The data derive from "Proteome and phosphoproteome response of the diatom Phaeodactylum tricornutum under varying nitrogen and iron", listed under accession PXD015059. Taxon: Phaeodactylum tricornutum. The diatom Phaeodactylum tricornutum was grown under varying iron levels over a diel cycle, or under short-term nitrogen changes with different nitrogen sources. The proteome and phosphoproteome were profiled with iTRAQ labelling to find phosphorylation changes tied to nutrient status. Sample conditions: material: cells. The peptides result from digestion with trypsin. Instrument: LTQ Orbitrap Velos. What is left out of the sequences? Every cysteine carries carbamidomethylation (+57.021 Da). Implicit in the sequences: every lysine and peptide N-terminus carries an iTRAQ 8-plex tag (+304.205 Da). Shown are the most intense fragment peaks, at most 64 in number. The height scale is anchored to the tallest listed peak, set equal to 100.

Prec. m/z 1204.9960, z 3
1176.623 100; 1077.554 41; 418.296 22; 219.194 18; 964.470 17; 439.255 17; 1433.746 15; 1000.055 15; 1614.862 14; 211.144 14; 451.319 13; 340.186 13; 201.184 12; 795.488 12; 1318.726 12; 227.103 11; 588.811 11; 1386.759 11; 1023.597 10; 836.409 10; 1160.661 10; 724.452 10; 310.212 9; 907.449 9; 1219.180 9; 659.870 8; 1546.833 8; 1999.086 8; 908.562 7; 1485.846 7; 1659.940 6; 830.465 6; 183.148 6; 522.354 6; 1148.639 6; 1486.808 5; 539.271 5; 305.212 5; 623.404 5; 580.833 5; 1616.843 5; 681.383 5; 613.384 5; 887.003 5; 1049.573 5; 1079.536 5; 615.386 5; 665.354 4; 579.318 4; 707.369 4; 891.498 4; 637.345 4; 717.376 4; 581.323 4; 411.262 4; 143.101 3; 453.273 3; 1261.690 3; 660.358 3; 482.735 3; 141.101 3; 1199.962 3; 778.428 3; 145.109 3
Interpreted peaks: 183.148 is PI-CO internal, 211.144 is PI internal, 227.103 is EP internal, 305.212 is tag ion, 310.212 is LVP internal, 340.186 is PEI internal, 418.296 is b1+, 439.255 is PIVE internal, 451.319 is y1+, 453.273 is PEIL internal, 522.354 is y2+, 580.833 is y8++, 623.404 is y3+, 659.870 is y10++, 665.354 is PIVEPE internal, 681.383 is PEILID internal, 707.369 is b3+, 717.376 is y11++, 724.452 is y4+, 795.488 is y5+, 830.465 is y13++, 836.409 is b4+, 887.003 is y14++, 907.449 is b5+, 908.562 is y6+, 964.470 is b6+, 1000.055 is y16++, 1023.597 is y7+, 1077.554 is b7+, 1160.661 is y8+, 1176.623 is b8+, 1219.180 is y20++, 1261.690 is y9+, 1318.726 is y10+, 1386.759 is b10+, 1433.746 is y11+, 1485.846 is b11+, 1546.833 is y12+, 1614.862 is b12+, 1659.940 is y13+, 1999.086 is y16+
Shortlist:
* ICQ[+0.9840]EAGLVPIVEPEILIDGTHDLATTAK: confident
Formula: C146[13C]14H266N38[15N]2O51S
Calculated mass: 3611.9582 Da
Precursor mass error: +2.2 ppm
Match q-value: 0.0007
Observed mass: 3611.966 Da